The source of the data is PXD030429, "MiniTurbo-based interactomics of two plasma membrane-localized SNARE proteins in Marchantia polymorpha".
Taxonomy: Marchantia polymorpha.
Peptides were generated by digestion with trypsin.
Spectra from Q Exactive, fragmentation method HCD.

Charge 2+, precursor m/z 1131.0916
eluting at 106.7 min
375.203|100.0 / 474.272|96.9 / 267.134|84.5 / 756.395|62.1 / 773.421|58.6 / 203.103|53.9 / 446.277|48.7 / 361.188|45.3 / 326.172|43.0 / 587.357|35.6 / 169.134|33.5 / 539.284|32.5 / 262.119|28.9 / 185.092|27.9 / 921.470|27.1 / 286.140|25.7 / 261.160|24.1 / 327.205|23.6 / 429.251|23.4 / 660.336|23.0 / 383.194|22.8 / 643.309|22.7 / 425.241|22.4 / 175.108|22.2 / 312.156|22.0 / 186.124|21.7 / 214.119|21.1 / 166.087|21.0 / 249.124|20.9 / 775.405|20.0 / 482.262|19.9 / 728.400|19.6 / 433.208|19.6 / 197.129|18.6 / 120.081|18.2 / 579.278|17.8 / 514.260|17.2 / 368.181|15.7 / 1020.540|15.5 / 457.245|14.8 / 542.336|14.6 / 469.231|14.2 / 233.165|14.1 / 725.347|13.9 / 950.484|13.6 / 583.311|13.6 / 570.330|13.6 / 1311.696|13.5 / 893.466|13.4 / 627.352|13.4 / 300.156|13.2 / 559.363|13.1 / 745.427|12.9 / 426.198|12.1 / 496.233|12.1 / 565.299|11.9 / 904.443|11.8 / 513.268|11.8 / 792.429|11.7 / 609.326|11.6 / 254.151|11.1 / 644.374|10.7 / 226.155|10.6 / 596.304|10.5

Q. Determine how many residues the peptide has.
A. 21 residues in total.

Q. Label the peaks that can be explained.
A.
m/z 120.081: immonium F
m/z 166.087: y1
m/z 169.134: internal PV-CO
m/z 175.108: internal TT-CO
m/z 185.092: internal TT-H2O
m/z 186.124: internal NV-CO
m/z 197.129: internal PV
m/z 203.103: internal TT
m/z 214.119: internal NV
m/z 233.165: a2
m/z 249.124: y2-H2O
m/z 254.151: internal GPV
m/z 261.160: b2
m/z 262.119: internal FN
m/z 267.134: y2
m/z 300.156: internal LGE
m/z 312.156: internal PVD
m/z 326.172: internal EPV
m/z 327.205: internal NVL
m/z 361.188: internal FNV
m/z 368.181: y3
m/z 375.203: b3
m/z 383.194: internal GEPV
m/z 425.241: internal PVEV
m/z 426.198: internal PVDN
m/z 446.277: a4
m/z 457.245: b4-NH3
m/z 469.231: y4
m/z 474.272: b4
m/z 539.284: internal PVDNL
m/z 559.363: a5
m/z 570.330: b5-NH3
m/z 587.357: b5
m/z 596.304: internal PVDNLG
m/z 627.352: b6-NH3
m/z 644.374: b6
m/z 745.427: a7
m/z 756.395: b7-NH3
m/z 773.421: b7
m/z 893.466: y8
m/z 950.484: y9
m/z 1311.696: b12

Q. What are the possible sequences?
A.
* IFNVLGEPVDNLGPVEVTTTF: 99%